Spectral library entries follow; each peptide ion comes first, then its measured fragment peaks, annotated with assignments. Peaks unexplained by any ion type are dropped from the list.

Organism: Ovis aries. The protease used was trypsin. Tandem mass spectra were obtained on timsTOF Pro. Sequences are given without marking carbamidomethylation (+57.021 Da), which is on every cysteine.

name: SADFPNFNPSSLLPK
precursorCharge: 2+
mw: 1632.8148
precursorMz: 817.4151
mz_array: [244.165, 274.104, 357.249, 359.170, 403.161, 470.334, 607.332, 680.866, 741.451, 855.493, 1002.557, 1213.659]
intensity_array: [12, 41, 9, 6, 5, 5, 100, 35, 36, 23, 7, 64]
label: ["y2", "b3", "y3", "internal FPN", "b4-18", "y4", "y11(2+)", "y12(2+)", "y7", "y8", "y9", "y11"]
Estimated probability: 99%

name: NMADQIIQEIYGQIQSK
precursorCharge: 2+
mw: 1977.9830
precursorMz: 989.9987
mz_array: [246.090, 345.180, 362.202, 432.156, 475.285, 560.213, 645.299, 656.265, 660.367, 673.294, 769.355, 786.378, 823.430, 914.437, 981.489, 1026.453, 1043.489, 1065.559, 1156.581, 1193.624, 1306.706]
intensity_array: [30, 16, 36, 20, 30, 71, 15, 52, 75, 95, 11, 34, 100, 11, 12, 24, 22, 35, 10, 44, 69]
label: ["b2", "y3-17", "y3", "b4", "y4", "b5", "a6", "b6-17", "y6", "b6", "b7-17", "b7", "y7", "b8", "prec-17(2+)", "b9-17", "b9", "y9", "b10", "y10", "y11"]
Estimated probability: 99%

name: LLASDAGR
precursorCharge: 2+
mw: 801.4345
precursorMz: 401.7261
mz_array: [158.091, 227.175, 274.105, 286.155, 303.179, 387.191, 418.204, 487.224, 488.207, 505.241, 558.265, 559.244, 576.274, 689.360]
intensity_array: [2, 4, 3, 2, 36, 2, 8, 2, 2, 25, 11, 2, 100, 34]
label: ["y1-17", "b2", "internal ASD", "y3-17", "y3", "internal LASD", "y4", "y5-18", "y5-17", "y5", "y6-18", "y6-17", "y6", "y7"]
Estimated probability: 99%

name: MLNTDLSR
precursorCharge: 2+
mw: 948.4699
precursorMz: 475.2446
mz_array: [217.138, 262.151, 375.235, 490.258, 591.310, 670.330, 671.312, 688.327, 705.352, 818.443]
intensity_array: [14, 13, 53, 9, 28, 15, 8, 24, 100, 24]
label: ["a2", "y2", "y3", "y4", "y5", "b6-18", "b6-17", "b6", "y6", "y7"]
Estimated probability: 99%